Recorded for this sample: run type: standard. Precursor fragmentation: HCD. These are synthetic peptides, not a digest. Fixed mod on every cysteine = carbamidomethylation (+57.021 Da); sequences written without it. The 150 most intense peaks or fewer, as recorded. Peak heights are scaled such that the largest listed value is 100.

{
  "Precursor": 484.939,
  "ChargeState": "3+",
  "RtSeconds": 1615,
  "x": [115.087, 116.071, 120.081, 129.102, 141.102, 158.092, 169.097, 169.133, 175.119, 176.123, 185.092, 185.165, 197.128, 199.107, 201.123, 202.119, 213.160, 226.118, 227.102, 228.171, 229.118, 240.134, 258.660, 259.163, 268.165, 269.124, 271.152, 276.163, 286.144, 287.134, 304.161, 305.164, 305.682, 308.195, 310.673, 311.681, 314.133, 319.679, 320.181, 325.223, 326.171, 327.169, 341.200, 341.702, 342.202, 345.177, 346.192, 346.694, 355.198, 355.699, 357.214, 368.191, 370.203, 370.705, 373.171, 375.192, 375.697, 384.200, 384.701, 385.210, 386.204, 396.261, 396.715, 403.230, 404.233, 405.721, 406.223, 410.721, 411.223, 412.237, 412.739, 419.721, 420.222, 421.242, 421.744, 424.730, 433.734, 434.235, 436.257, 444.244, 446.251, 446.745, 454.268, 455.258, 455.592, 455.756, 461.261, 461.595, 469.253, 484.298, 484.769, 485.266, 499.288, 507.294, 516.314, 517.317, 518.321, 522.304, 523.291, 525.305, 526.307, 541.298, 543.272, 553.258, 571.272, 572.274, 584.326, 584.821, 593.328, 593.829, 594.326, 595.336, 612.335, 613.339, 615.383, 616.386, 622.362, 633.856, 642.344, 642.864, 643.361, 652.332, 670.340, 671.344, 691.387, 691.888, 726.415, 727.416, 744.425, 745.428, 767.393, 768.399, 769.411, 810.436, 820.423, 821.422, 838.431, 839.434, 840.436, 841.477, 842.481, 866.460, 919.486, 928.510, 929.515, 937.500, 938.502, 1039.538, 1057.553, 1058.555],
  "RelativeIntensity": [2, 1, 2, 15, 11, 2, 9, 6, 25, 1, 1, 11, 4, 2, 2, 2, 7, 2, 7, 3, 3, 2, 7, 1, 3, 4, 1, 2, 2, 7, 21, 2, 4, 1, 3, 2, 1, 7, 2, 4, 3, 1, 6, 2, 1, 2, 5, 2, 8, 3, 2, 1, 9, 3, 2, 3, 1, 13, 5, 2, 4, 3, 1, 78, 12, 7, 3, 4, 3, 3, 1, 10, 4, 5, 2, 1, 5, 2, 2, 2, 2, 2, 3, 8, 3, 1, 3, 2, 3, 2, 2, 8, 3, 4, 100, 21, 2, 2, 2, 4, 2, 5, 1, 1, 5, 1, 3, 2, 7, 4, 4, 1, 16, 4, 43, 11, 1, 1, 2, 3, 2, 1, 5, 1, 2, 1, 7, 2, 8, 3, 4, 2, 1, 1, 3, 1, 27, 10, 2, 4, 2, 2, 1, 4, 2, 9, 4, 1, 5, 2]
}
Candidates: {"APVKESPEVLVER": "very high"}
Molecular formula: C64H109N17O21; Backbone bonds with an ion: 12 of 12; Precursor neutral mass: 1451.795 Da
Explained peaks:
141.10	a2
158.09	y1-NH3
169.10	b2
169.13	internal-PV-CO
175.12	y1
176.12	y1 isotope
185.09	internal-SP
185.17	internal-VL-CO
197.13	internal-PV
199.11	internal-PE-CO
201.12	internal-EV-CO
202.12	y3^2+
213.16	internal-VL
227.10	internal-PE
228.17	internal-VK
229.12	internal-EV
258.66	y4^2+
259.16	y4^2+ isotope
268.17	b3
287.13	y2-NH3
304.16	y2
305.16	y2 isotope
308.20	y5^2+
314.13	internal-ESP
325.22	internal-PVK
326.17	internal-PEV
327.17	internal-KES-H2O
342.20	internal-EVL
345.18	internal-KES
346.19	b7-H2O^2+
346.69	b7-H2O^2+ isotope
355.20	b7^2+
355.70	b7^2+ isotope
357.21	internal-VKE
386.20	y3-NH3
396.26	b4
403.23	y3
404.23	y3 isotope
412.24	y7-H2O^2+
412.74	y7-H2O^2+ isotope
419.72	b8^2+
420.22	b8^2+ isotope
421.24	y7^2+
421.74	y7^2+ isotope
444.24	internal-VKES
454.27	internal-PVKE
461.26	y12^3+
461.60	y12^3+ isotope
469.25	b9^2+
499.29	y4-NH3
507.29	b5-H2O
516.31	y4
517.32	y4 isotope
518.32	y4 2nd isotope
525.31	b5
526.31	b5 isotope
541.30	internal-PVKES
584.33	y10-H2O^2+
593.33	y10^2+
593.83	y10^2+ isotope
594.33	y10^2+ 2nd isotope
612.34	b6
613.34	b6 isotope
615.38	y5
616.39	y5 isotope
633.86	y11-H2O^2+
642.86	y11^2+
643.36	y11^2+ isotope
691.39	y12^2+
691.89	y12^2+ isotope
726.42	y6-H2O
727.42	y6-H2O isotope
744.43	y6
745.43	y6 isotope
810.44	a8
820.42	b8-H2O
821.42	b8-H2O isotope
838.43	b8
839.43	b8 isotope
840.44	b8 2nd isotope
841.48	y7
842.48	y7 isotope
919.49	b9-H2O
928.51	y8
929.52	y8 isotope
937.50	b9
938.50	b9 isotope
1039.54	y9-H2O
1057.55	y9
1058.56	y9 isotope